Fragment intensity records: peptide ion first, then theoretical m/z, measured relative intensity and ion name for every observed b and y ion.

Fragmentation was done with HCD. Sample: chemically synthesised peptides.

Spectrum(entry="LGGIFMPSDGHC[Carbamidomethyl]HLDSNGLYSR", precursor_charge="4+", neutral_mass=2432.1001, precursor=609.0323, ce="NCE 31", peakList=[(171.113, 34, "b2"), (175.119, 12, "y1"), (213.111, 2, "y3^2+"), (228.134, 43, "b3"), (262.151, 9, "y2"), (269.653, 1, "y4^2+"), (298.164, 1, "y5^2+"), (341.218, 7, "b4"), (355.185, 1, "y6^2+"), (425.214, 18, "y3"), (488.287, 5, "b5"), (538.298, 4, "y4"), (544.239, 1, "y14^3+"), (573.250, 2, "y15^3+"), (595.320, 8, "y5"), (605.601, 38, "y16^3+"), (619.327, 2, "b6"), (636.779, 1, "b12^2+"), (649.281, 5, "y17^3+"), (661.301, 2, "y11^2+"), (670.305, 1, "b19^3+"), (698.304, 1, "y18^3+"), (709.363, 3, "y6"), (729.831, 3, "y12^2+"), (758.341, 11, "y13^2+"), (761.850, 1, "b14^2+"), (796.395, 12, "y7"), (815.855, 5, "y14^2+"), (859.371, 16, "y15^2+"), (862.880, 1, "b16^2+"), (907.897, 100, "y16^2+"), (911.422, 7, "y8"), (918.439, 1, "b9"), (948.412, 1, "b18^2+"), (973.418, 16, "y17^2+"), (1024.506, 7, "y9"), (1046.952, 8, "y18^2+"), (1160.515, 2, "y21^2+"), (1161.565, 7, "y10"), (1321.595, 6, "y11"), (1717.735, 1, "y15")])

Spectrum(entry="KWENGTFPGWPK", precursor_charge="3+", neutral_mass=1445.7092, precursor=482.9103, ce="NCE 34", peakList=[(147.113, 37, "y1"), (158.094, 10, "b2^2+"), (244.166, 83, "y2"), (292.663, 48, "y5^2+"), (315.182, 6, "b2"), (366.197, 6, "y6^2+"), (430.245, 10, "y3"), (487.266, 16, "y4"), (558.267, 8, "b4"), (584.319, 100, "y5"), (615.289, 10, "b5"), (716.336, 12, "b6"), (731.388, 10, "y6")])

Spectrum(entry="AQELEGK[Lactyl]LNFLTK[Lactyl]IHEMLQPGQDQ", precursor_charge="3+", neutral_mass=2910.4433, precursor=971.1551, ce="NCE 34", peakList=[(147.076, 15, "y1"), (200.103, 26, "b2"), (262.103, 27, "y2"), (329.146, 26, "b3"), (390.162, 4, "y3"), (442.230, 9, "b4"), (447.183, 7, "y4"), (544.236, 100, "y5"), (571.272, 4, "b5"), (628.294, 3, "b6"), (828.410, 7, "b7"), (941.494, 4, "b8"), (1055.537, 8, "b9"), (1315.689, 2, "b11")])

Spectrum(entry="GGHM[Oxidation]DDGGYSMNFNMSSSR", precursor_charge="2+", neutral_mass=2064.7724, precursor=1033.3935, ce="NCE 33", peakList=[(175.119, 37, "y1"), (252.109, 100, "b3"), (262.151, 6, "y2"), (349.183, 11, "y3"), (399.145, 17, "b4"), (436.215, 28, "y4"), (514.171, 8, "b5"), (567.255, 17, "y5"), (629.198, 13, "b6"), (681.298, 29, "y6"), (743.241, 4, "b8"), (828.367, 20, "y7"), (906.305, 5, "b9"), (942.410, 30, "y8"), (976.372, 6, "y17^2+"), (1073.450, 23, "y9"), (1160.482, 51, "y10"), (1323.546, 24, "y11"), (1380.567, 19, "y12"), (1437.589, 56, "y13"), (1552.615, 27, "y14"), (1667.642, 30, "y15")])

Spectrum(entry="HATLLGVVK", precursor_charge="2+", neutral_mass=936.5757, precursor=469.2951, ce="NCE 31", peakList=[(147.113, 100, "y1"), (209.103, 40, "b2"), (246.181, 14, "y2"), (258.181, 1, "y5^2+"), (297.174, 1, "b6^2+"), (310.151, 5, "b3"), (345.250, 4, "y3"), (346.708, 1, "b7^2+"), (402.271, 5, "y4"), (423.235, 3, "b4"), (515.355, 5, "y5"), (536.319, 6, "b5"), (593.341, 19, "b6"), (628.439, 2, "y6"), (692.409, 13, "b7"), (729.487, 18, "y7"), (791.477, 3, "b8"), (800.524, 15, "y8")])

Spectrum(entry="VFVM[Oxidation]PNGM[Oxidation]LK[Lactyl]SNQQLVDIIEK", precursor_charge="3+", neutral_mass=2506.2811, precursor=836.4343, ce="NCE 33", peakList=[(147.113, 40, "y1"), (247.144, 100, "b2"), (276.155, 40, "y2"), (346.213, 67, "b3"), (389.239, 47, "y3"), (493.248, 39, "b4"), (502.324, 36, "y4"), (617.350, 52, "y5"), (716.419, 52, "y6"), (761.365, 6, "b7"), (829.503, 48, "y7"), (908.400, 15, "b8"), (957.562, 22, "y8"), (1003.490, 5, "b17^2+"), (1021.485, 26, "b9"), (1085.620, 8, "y9"), (1199.663, 12, "y10"), (1221.601, 8, "b10"), (1286.695, 31, "y11")])

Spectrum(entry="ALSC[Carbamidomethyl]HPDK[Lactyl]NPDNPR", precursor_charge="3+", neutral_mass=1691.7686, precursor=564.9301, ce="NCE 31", peakList=[(175.119, 33, "y1"), (185.128, 48, "b2"), (251.124, 8, "y4^2+"), (272.172, 28, "y2"), (299.651, 36, "y5^2+"), (386.215, 59, "y3"), (456.730, 1, "y7^2+"), (501.242, 40, "y4"), (562.770, 95, "y9^2+"), (596.774, 3, "b10^2+"), (598.294, 100, "y5"), (654.288, 64, "b11^2+"), (666.303, 3, "b6"), (711.309, 2, "b12^2+"), (712.337, 29, "y6"), (781.330, 4, "b7"), (912.453, 5, "y7"), (1027.480, 4, "y8"), (1095.489, 2, "b9"), (1124.533, 70, "y9"), (1261.592, 5, "y10")])

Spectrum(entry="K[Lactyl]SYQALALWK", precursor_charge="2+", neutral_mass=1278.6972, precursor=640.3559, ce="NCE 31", peakList=[(147.113, 100, "y1"), (288.155, 66, "b2"), (333.192, 92, "y2"), (351.221, 2, "y6^2+"), (382.203, 16, "b6^2+"), (446.276, 55, "y3"), (451.219, 67, "b3"), (517.313, 45, "y4"), (567.303, 6, "b9^2+"), (579.277, 22, "b4"), (630.397, 13, "y5"), (650.314, 28, "b5"), (701.434, 43, "y6"), (829.493, 28, "y7"), (834.436, 12, "b7"), (947.520, 7, "b8"), (992.556, 52, "y8"), (1079.588, 45, "y9")])

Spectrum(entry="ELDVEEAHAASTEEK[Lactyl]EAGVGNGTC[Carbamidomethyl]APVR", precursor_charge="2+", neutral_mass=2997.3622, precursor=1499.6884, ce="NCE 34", peakList=[(175.119, 47, "y1"), (371.240, 49, "y3"), (923.411, 100, "b8"), (994.448, 95, "b9"), (1065.485, 73, "b10")])